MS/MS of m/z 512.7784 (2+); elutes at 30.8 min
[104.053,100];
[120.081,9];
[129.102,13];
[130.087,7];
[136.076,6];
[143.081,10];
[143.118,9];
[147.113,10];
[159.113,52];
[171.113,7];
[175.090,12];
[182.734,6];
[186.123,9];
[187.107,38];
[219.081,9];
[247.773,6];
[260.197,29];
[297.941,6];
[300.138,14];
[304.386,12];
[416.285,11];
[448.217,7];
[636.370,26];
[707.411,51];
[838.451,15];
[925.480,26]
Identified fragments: 147.113 [y1 +K], 260.197 [y2 +I], 416.285 [y4 +GV], 636.370 [y6 +GY], 707.411 [y7 +A], 838.451 [y8 +M], 925.480 [y9 +S], 187.107 [b2 +VS], 129.102 [y1-H2O], 130.087 [y1-NH3], 300.138 [b3-H2O], 159.113 [a2], 219.081 [internal SM], 104.053 [M immonium], 136.076 [Y immonium]
Sequence: VSMAGYGVIK - confident
Modified residues: none
Theoretical neutral mass: 1023.5423 Da
Share of listed intensity explained: 81%
Backbone bonds with an ion: 7 of 9
Protein: Uncharacterized protein (PCOR1329_LOCUS80539, A0ABN9Y161)

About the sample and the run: The biological source of the sample is Prorocentrum donghaiense. Metaproteomic comparison of field-collected cells of the bloom-forming marine dinoflagellate Prorocentrum donghaiense at non-bloom, mid-bloom and late-bloom stages, asking how high biomass growth is sustained under low CO2 and inorganic nutrients. The deposited runs appear to be high-pH fractions of peptide samples. Trypsin digestion, Strata-X C18 desalting, high-pH reversed-phase fractionation into 10 fractions, each analysed twice by nano-LC-MS/MS on a Q Exactive HF, data-dependent top-30 acquisition, label-free. Sample details: material: cells (field phytoplankton); setting: coastal sea, dinoflagellate bloom area; extract: tryptic peptides, high-pH reversed-phase fraction. Protein digestion was performed with trypsin. Fragmentation was carried out by HCD, with Q Exactive HF as the instrument.